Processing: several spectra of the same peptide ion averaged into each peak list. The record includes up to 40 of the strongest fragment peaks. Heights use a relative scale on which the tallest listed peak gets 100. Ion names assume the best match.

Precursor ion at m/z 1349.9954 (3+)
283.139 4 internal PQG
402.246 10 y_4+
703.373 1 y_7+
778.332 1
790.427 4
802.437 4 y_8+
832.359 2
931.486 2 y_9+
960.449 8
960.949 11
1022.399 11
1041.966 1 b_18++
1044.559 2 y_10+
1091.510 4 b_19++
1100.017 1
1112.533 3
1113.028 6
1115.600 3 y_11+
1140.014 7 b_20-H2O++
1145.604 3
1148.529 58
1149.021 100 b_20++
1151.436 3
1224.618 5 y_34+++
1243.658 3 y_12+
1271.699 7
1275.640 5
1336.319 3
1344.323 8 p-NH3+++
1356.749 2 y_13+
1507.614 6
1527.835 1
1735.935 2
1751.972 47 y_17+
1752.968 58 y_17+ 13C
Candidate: NFDN[Deamidated]MREDEGLADRATFVVDPQGIIQAIEVTAEGIGR
Posterior probability: 40%
Not ruled out: N[Deamidated]FDNMREDEGLADRATFVVDPQGIIQAIEVTAEGIGR - 30%; NFDNMREDEGLADRATFVVDPQ[Deamidated]GIIQAIEVTAEGIGR - 15%; none of these - 15%
The peaks do not settle the modification site.
Taxon: Escherichia coli

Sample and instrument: The sample under study is from Escherichia coli. The method of fragmentation was HCD.